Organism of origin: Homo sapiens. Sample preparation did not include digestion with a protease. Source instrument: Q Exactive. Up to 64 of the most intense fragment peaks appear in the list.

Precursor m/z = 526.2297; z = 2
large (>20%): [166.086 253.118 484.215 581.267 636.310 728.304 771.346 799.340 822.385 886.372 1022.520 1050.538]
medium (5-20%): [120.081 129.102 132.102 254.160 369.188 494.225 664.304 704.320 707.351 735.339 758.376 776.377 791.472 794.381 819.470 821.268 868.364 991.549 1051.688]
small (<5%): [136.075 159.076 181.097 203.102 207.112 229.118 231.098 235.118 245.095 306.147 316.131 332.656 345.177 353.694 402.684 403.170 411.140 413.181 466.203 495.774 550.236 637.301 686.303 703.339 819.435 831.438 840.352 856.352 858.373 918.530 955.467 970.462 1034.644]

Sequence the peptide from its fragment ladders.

For precursor m/z 526.2297 and charge 2+: neutral mass 1050.445 Da.

The b ladder begins at 1.007 (a proton) and is read from the N-terminus:
b2 254.160: +253.153 = tentatively P + R, order unknown
b3 369.188: +115.028 = D
b4 484.215: +115.027 = D
b5 581.267: +97.052 = P
b6 728.304: +147.037 = M(+15.99)
b7 799.340: +71.036 = A
b8 886.372: +87.032 = S
From the end of the b ladder to the whole peptide (MH+, less water): 147.07 = F

The steps fix <253.153>DDPM[+15.9949]ASF, where a mass stands for residues that they leave open.

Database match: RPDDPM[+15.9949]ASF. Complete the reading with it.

- RP: calculated 253.154, observed 253.153
Calculated mass 1050.444 Da; observed 1050.445 Da.

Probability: 99%
Ions assigned:
- 120.081: F immonium
- 159.076: AS internal
- 166.086: y1
- 245.095: PM[+15.9949] internal
- 253.118: y2
- 254.160: b2
- 306.147: y3-H2O
- 316.131: PM[+15.9949]A internal
- 369.188: b3
- 466.203: b4-H2O
- 484.215: b4
- 550.236: y5-H2O
- 581.267: b5
- 664.304: b6-CH4SO
- 728.304: b6
- 735.339: b7-CH4SO
- 771.346: a7
- 799.340: b7
- 858.373: a8
- 868.364: b8-H2O
- 886.372: b8